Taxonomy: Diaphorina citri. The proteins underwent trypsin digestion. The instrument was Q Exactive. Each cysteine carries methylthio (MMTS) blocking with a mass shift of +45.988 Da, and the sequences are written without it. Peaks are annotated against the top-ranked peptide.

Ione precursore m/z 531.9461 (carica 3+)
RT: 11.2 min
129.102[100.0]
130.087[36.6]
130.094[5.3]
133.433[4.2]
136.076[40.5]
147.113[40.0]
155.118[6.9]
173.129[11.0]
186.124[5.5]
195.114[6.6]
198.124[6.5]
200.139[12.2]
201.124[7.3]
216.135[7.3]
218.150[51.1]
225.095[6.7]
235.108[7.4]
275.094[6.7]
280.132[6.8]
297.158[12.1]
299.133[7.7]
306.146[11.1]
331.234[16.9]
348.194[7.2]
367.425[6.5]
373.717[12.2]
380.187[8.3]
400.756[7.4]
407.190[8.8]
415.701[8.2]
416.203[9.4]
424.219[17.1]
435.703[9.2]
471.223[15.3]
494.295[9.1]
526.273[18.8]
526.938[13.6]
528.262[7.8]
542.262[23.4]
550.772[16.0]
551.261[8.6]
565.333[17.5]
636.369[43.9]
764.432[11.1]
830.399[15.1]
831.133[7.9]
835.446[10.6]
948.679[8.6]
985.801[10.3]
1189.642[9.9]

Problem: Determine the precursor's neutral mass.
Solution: 1592.816 Da, which is the difference m/z − 1.00728 multiplied by 3.

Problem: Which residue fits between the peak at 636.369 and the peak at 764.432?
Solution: Observed difference: 128.063. Matching residue: glutamine (Q). Residue mass: 128.059.

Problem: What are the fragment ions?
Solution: 129.102 -> y1-H2O | 130.087 -> y1-NH3 | 136.076 -> Y immonium | 147.113 -> y1 | 186.124 -> b2 | 198.124 -> int(SK-H2O) | 200.139 -> y2-H2O | 201.124 -> y2-NH3 | 216.135 -> int(SK) | 218.150 -> y2 | 235.108 -> int(AY) | 297.158 -> b3-NH3 | 306.146 -> int(AAY) | 331.234 -> y3 | 348.194 -> int(AYI) | 380.187 -> b7(2+) | 407.190 -> b8-NH3(2+) | 415.701 -> b8(2+) | 471.223 -> b9-NH3(2+) | 494.295 -> y4 | 526.273 -> p-NH3(3+) | 542.262 -> b11-NH3(2+) | 550.772 -> b11(2+) | 565.333 -> y5 | 636.369 -> y6 | 764.432 -> y7 | 830.399 -> b8

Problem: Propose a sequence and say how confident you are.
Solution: KGQSKDDAQAAYIAK
Posterior probability: 0.99